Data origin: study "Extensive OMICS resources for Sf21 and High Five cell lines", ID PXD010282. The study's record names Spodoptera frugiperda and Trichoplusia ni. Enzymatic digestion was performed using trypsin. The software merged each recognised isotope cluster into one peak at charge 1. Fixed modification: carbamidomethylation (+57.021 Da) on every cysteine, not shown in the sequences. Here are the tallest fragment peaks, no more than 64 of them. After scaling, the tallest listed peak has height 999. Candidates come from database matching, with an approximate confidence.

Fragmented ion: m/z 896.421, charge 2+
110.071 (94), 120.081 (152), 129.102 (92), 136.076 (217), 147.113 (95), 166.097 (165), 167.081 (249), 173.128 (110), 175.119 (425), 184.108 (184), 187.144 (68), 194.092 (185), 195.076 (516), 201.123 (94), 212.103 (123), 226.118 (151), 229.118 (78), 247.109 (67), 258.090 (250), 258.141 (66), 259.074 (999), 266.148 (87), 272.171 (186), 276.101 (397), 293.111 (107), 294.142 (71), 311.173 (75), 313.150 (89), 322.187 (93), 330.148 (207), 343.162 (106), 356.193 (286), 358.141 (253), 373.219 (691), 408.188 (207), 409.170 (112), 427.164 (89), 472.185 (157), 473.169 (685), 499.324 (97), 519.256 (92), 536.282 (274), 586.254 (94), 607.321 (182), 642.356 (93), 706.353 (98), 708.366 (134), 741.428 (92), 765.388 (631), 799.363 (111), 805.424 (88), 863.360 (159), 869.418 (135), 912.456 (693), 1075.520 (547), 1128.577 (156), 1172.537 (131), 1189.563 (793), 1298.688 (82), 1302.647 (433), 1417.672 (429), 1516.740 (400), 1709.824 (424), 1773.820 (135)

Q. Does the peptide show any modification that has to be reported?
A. Yes, the following: oxidation on M2.

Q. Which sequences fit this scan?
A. QM[+15.9949]VDLNYFGTAYPTR
Reliability: 0.99

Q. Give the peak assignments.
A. immonium F (120.081); immonium Y (136.076); y1 (175.119); internal-DL-CO (201.123); b2-CH4SO (212.103); internal-DL (229.118); internal-M[+15.9949]V (247.109); b2-H2O (258.090); b2-NH3 (259.074); b2 (276.101); b3-CH4SO (311.173); internal-DLN (343.162); y3-NH3 (356.193); b3-NH3 (358.141); y3 (373.219); b4-H2O (472.185); b4-NH3 (473.169); y4-NH3 (519.256); y4 (536.282); b5-NH3 (586.254); y5 (607.321); y6 (708.366); y7 (765.388); b7-NH3 (863.360); y8 (912.456); y9 (1075.520); y10-NH3 (1172.537); y10 (1189.563); y11 (1302.647); y12 (1417.672); y13 (1516.740)

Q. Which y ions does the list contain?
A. y1, y3, y4, y5, y6, y7, y8, y9, y10, y11, y12 and y13.

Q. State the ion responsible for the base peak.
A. The ion observed at m/z 259.074 is b2-NH3. It represents the first 2 residues (QM), charge 1+ after loss of ammonia.

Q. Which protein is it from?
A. 3-dehydrosphinganine reductase (LOC118281750, A0A9R0ESE2, Spodoptera frugiperda), residues 143 to 157; number of other genes with the same peptide: 2.